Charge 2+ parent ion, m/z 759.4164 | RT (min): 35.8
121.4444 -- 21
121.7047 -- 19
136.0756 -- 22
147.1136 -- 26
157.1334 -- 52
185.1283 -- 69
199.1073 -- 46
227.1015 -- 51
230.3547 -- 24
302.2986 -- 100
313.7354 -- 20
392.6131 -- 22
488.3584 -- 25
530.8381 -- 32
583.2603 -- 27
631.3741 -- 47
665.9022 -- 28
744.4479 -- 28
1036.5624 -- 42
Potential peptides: {"ALAPEYEIAATQLK": 0.90}
Explained intensity: 55%
Bonds covered: 5 of 13
Measured neutral mass: 1516.818 Da
Stretches of unproven order: A1-L2, A3-E5, Y6-E7, A9-L13
Fragment ions:
  136.08 imm(Y)
  147.11 y1
  157.13 a2
  185.13 b2
  199.11 internal PE-CO
  227.10 internal PE
  631.37 y6
  744.45 y7
  1036.56 y9

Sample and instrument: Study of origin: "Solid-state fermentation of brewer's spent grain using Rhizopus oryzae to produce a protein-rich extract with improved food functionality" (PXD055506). Species listed for the study: Hordeum vulgare and Rhizopus arrhizus. Brewer's spent grain, a brewing side stream, was fermented in solid state with the edible fungus Rhizopus oryzae to make a protein-rich extract for food use. Proteomics characterised the protein composition of raw and fermented spent grain and of protein extracts made from fermented and non-fermented grain, including different fermentation times. Conditions of this sample: treatment: solid-state fermentation with Rhizopus oryzae; material: brewer's spent grain. The peptides come from proteins digested with trypsin. Mass spectrometer: Q Exactive HF. Fragmentation method: HCD.